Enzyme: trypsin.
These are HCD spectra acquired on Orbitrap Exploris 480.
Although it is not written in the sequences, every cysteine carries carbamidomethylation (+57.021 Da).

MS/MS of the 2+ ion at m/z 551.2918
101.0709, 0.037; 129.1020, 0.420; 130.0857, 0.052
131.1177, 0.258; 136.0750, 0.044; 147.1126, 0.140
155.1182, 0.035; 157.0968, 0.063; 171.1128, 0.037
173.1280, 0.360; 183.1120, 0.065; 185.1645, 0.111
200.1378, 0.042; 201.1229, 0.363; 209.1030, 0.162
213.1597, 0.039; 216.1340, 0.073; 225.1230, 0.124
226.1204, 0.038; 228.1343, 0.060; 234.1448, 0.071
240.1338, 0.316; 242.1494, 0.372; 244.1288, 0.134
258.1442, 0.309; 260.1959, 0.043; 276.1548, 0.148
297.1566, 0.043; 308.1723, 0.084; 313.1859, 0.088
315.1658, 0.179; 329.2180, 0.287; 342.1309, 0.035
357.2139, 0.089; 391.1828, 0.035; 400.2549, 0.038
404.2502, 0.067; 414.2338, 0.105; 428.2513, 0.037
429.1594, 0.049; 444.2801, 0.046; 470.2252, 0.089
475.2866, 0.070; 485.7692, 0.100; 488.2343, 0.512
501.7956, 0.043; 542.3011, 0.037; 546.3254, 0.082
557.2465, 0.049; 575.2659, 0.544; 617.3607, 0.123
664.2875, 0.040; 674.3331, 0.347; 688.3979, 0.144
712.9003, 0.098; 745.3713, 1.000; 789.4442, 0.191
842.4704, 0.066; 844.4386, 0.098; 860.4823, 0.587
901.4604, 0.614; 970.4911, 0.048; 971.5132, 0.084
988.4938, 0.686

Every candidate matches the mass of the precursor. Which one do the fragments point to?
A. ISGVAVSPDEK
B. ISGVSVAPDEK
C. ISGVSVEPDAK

A
Ion types: b and y; matched: 14 for A, 11 for B and 8 for C.

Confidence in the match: 99%
Fragment assignments: 129.1020 y1-H2O | 130.0857 y1-NH3 | 147.1126 y1 | 157.0968 internal-GV | 171.1128 internal-VA | 173.1280 a2 | 183.1120 b2-H2O | 201.1229 b2 | 226.1204 internal-SGV-H2O | 228.1343 internal-GVA | 240.1338 b3-H2O | 244.1288 internal-SGV | 258.1442 b3 | 276.1548 y2 | 315.1658 internal-SGVA | 329.2180 a4 | 342.1309 internal-PDE | 357.2139 b4 | 391.1828 y3 | 400.2549 a5 | 428.2513 b5 | 429.1594 internal-SPDE | 470.2252 y4-H2O | 488.2343 y4 | 575.2659 y5 | 674.3331 y6 | 745.3713 y7 | 844.4386 y8 | 901.4604 y9 | 970.4911 y10-H2O | 988.4938 y10